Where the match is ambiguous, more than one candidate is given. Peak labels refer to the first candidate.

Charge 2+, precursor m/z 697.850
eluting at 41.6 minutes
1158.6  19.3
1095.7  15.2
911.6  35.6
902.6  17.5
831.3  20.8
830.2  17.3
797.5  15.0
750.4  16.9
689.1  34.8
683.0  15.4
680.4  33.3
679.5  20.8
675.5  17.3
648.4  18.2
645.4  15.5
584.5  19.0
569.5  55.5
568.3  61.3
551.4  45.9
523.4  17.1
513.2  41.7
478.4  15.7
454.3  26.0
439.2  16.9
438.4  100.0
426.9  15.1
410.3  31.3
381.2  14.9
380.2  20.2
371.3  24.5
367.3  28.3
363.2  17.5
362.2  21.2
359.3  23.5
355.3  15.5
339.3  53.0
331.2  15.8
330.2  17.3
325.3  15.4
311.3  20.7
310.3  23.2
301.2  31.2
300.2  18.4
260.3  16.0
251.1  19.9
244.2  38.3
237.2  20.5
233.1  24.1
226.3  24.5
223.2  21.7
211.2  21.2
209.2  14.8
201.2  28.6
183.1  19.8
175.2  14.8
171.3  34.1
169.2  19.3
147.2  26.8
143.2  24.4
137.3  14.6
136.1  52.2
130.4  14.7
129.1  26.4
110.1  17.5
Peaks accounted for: 147.2 [y1 +K]; 244.2 [y2 +D(-18.01)]; 301.2 [y3 +G]; 568.3 [y6 +PAV]; 797.5 [y8 +ND]; 911.6 [y9 +N]; 513.2 [y10++ +I]; 1095.7 [y11 +A]; 648.4 [y13++ +AE]; 171.3 [b2 +VA]; 300.2 [b3 +E]; 371.3 [b4 +A]; 129.1 [y1-H2O]; 454.3 [y5-NH3]; 143.2 [a2]; 689.1 [prec-H2O++]
Assignment: VAEAINNDPAVGD(-18.01)K (prob. 90%)
Modified residues: dehydration on D13
Intensity explained: 29%
Cleavages seen: 10 of 13
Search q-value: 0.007
Observed mass: 1393.685 Da
Order taken from the database: N7-D8, P9-V11

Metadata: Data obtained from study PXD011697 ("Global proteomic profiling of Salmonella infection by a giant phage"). This sample is of Salmonella phage SPN3US origin. Experimental condition: material: cells; medium: M9CA medium with glucose. Digest: trypsin. Instrument: Orbitrap Fusion Lumos. The fragment scans are low resolution (about ±0.5 m/z).